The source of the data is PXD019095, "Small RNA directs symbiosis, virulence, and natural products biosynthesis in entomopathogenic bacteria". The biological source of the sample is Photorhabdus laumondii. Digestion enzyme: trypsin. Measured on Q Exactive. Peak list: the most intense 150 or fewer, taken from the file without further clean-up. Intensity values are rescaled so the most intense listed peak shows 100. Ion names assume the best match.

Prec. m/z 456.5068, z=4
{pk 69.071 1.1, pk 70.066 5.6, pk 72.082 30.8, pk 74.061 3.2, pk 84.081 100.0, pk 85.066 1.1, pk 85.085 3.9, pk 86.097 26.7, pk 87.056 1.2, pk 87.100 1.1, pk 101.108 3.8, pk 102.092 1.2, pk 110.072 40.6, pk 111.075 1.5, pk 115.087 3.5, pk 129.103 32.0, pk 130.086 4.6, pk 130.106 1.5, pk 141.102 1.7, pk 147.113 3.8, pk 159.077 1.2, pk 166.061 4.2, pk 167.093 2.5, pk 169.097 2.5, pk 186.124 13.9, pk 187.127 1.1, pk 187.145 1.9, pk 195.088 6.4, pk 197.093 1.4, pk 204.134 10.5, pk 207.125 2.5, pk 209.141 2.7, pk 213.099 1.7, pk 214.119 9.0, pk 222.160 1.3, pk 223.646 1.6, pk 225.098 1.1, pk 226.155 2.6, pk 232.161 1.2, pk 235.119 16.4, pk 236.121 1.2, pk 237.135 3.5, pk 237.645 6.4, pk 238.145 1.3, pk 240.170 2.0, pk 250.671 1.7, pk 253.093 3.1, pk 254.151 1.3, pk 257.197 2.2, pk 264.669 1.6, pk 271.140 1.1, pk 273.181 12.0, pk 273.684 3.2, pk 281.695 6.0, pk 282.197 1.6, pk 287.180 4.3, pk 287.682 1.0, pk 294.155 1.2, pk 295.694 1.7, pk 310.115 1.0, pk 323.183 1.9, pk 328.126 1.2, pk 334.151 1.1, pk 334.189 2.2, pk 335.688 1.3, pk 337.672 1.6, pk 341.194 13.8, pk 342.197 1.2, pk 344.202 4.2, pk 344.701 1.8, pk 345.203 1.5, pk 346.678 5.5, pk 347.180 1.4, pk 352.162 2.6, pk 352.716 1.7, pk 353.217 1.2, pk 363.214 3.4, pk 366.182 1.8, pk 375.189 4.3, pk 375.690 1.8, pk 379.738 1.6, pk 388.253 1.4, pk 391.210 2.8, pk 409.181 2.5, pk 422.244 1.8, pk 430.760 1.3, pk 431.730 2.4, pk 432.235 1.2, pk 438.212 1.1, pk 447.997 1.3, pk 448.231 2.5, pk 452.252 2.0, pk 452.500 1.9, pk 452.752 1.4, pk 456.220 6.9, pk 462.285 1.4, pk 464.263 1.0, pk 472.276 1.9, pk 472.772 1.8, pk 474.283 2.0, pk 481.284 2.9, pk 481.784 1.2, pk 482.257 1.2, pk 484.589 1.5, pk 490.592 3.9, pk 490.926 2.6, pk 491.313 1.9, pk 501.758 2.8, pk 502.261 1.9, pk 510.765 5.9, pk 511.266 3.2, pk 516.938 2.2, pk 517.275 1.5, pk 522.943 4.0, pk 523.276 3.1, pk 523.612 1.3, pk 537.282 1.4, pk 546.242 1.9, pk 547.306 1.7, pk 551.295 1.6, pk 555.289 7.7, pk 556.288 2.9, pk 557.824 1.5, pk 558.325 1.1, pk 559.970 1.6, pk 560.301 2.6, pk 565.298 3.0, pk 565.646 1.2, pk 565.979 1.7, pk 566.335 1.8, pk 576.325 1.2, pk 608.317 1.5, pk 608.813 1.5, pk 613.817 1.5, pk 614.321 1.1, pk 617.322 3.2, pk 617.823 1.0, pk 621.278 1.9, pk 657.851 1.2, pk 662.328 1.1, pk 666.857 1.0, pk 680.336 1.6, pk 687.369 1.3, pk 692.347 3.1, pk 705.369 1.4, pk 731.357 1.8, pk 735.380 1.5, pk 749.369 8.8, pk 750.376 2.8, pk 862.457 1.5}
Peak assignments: 147.113 y1+ +K, 74.061 y1++, 204.134 y2+ +G, 341.194 y3+ +H, 555.289 y5+ +VD, 692.347 y6+ +H, 346.678 y6++, 749.369 y7+ +G, 375.189 y7++, 862.457 y8+ +I, 431.730 y8++, 482.257 y9++ +T, 510.765 y10++ +G, 560.301 y11++ +V, 617.322 y12++ +N, 666.857 y13++ +V, 735.380 y14++ +H, 490.592 y14+++, 522.943 y15+++ +P, 565.646 y16+++ +K, 257.197 b2+ +KK, 129.103 b2++, 491.313 b4+ +PH, 295.694 b5++ +V, 352.716 b6++ +N, 430.760 b8++ +VG, 481.284 b9++ +T, 566.335 b11++ +IG, 130.086 y1-NH3+, 186.124 y2-H2O+, 323.183 y3-H2O+, 438.212 y4-H2O+, 537.282 y5-H2O+, 337.672 y6-H2O++, 731.357 y7-H2O+, 366.182 y7-H2O++, 501.758 y10-H2O++, 551.295 y11-H2O++, 608.317 y12-H2O++, 608.813 y12-NH3++, 657.851 y13-H2O++, 240.170 b2-NH3+, 474.283 b4-NH3+, 237.645 b4-NH3++, 287.180 b5-NH3++, 344.202 b6-NH3++, 422.244 b8-NH3++, 472.276 b9-H2O++, 472.772 b9-NH3++, 557.824 b11-NH3++, 101.108 a1+, 452.252 precursor-NH3++++, 159.077 int GT, 167.093 int GH-CO, 195.088 int GH, 207.125 int PH-CO, 209.141 int HV-CO, 214.119 int VN, 225.098 int DH-CO, 226.155 int KP, 235.119 int PH, 237.135 int HV, 253.093 int DH, 271.140 int NVG, 294.155 int GHV, 310.115 int DHG, 334.189 int PHV, 352.162 int HVD, 363.214 int KPH, 409.181 int GHVD, 448.231 int PHVN, 462.285 int KPHV, 547.306 int PHVNV, 70.066 imm(P), 72.082 imm(V), 84.081 imm(K-NH3), 86.097 imm(L/I), 87.056 imm(N), 110.072 imm(H), 85.085 imm(K-NH3) 13C, 87.100 imm(L/I) 13C, 111.075 imm(H) 13C, 187.127 y2-H2O+ 13C, 236.121 int PH 13C, 238.145 b4-NH3++ 13C, 287.682 b5-NH3++ 13C, 342.197 y3+ 13C, 344.701 b6-NH3++ 13C, 345.203 b6-NH3++ 13C2, 347.180 y6++ 13C, 353.217 b6++ 13C, 375.690 y7++ 13C, 432.235 y8++ 13C, 452.500 precursor-NH3++++ 13C, 452.752 precursor-NH3++++ 13C2, 481.784 b9++ 13C, 490.926 y14+++ 13C, 502.261 y10-H2O++ 13C, 511.266 y10++ 13C, 523.276 y15+++ 13C, 523.612 y15+++ 13C2, 556.288 y5+ 13C, 558.325 b11-NH3++ 13C, 565.979 y16+++ 13C, 617.823 y12++ 13C, 750.376 y7+ 13C
Proposed sequence: KKPHVNVGTIGHVDHGK
ID confidence: very strong
Mods: none
Chemical formula: C80H131N27O22
Calculated mass: 1821.9962 Da
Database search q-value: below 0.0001
Protein's organism: Photorhabdus laumondii
Precursor neutral mass: 1821.998 Da
Order not fixed by the main ion series: V13-D14